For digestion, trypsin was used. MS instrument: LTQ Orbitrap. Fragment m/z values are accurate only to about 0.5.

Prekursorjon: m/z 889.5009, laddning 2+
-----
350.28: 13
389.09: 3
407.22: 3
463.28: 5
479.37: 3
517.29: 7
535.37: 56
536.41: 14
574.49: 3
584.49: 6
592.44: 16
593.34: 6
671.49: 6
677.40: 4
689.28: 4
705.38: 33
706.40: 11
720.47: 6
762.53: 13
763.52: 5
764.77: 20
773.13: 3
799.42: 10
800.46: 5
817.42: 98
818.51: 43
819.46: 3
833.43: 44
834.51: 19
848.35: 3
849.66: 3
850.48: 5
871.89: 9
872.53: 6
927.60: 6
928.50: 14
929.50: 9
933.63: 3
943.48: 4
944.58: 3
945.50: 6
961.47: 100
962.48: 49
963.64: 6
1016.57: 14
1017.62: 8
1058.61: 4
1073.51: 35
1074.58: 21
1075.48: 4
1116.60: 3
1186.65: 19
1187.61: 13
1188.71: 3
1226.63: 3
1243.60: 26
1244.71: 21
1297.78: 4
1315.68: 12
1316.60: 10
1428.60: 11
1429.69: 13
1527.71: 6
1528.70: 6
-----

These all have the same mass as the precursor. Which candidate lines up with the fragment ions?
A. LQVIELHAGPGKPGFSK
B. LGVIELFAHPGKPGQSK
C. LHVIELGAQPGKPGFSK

Which one? C, LHVIELGAQPGKPGFSK.

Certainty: very strong, 99%
Ions assigned: 961.47 b9, 817.42 y8, 535.37 y5, 962.48 b9 13C, 833.43 b8, 818.51 y8 13C, 1073.51 y11, 705.38 b6, 1243.60 b12, 1074.58 y11 13C, 1244.71 b12 13C, 834.51 b8 13C, 1186.65 y12, 592.44 b5, 928.50 y9-17, 536.41 y5 13C, 1016.57 y10, 762.53 b7, 350.28 b3, 1187.61 y12 13C, 1315.68 y13, 1428.60 y14, 706.40 b6 13C, 1316.60 y13 13C, 799.42 y8-18, 929.50 y9-17 13C, 1017.62 y10 13C, 517.29 y5-18, 720.47 y7, 927.60 y9-18, 945.50 y9, 593.34 b5 13C, 463.28 b4, 763.52 b7 13C, 677.40 a6, 1058.61 b10, 943.48 b9-18, 1297.78 y13-18, 1226.63 b12-17